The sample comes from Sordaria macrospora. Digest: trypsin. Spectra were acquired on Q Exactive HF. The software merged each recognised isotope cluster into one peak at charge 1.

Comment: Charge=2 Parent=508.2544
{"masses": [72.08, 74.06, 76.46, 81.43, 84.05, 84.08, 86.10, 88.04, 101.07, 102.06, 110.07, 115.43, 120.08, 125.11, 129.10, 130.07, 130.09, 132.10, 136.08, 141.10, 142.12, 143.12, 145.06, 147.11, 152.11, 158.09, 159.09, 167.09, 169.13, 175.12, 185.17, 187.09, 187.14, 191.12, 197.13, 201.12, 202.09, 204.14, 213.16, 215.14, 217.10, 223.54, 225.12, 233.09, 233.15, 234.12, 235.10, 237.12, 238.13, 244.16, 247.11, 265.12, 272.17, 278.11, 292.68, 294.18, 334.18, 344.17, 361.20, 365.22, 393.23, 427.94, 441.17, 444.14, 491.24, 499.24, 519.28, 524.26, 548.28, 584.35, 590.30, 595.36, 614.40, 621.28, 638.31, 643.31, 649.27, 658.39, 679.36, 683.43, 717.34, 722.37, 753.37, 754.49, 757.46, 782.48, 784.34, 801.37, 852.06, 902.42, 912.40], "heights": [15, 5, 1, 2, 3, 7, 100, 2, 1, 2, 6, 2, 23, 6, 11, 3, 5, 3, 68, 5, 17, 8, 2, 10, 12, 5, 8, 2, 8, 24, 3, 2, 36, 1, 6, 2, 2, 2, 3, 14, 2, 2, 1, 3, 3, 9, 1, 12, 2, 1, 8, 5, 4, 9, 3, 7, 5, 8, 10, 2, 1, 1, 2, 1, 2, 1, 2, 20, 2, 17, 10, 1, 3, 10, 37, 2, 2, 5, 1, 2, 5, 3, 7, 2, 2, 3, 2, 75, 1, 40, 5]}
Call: LTYNYWR - very strong, 99%
Mods: none; Formula: C49H66N12O12; Monoisotopic mass: 1014.4923 Da; Precursor error: +1.9 ppm; Species: Sordaria macrospora; Observed mass: 1014.494 Da; Stretches of unproven order: none
Assignments: 74.06 -> imm T, 86.10 -> imm L/I, 136.08 -> imm Y, 158.09 -> y1-17, 159.09 -> imm W, 175.12 -> y1, 187.14 -> a2, 197.13 -> b2-18, 215.14 -> b2, 237.12 -> internal-TY-28, 247.11 -> internal-TY-18, 265.12 -> internal-TY, 278.11 -> internal-YN, 344.17 -> y2-17, 361.20 -> y2, 441.17 -> internal-YNY, 524.26 -> y3, 621.28 -> y4-17, 638.31 -> y4, 784.34 -> y5-17, 801.37 -> y5, 902.42 -> y6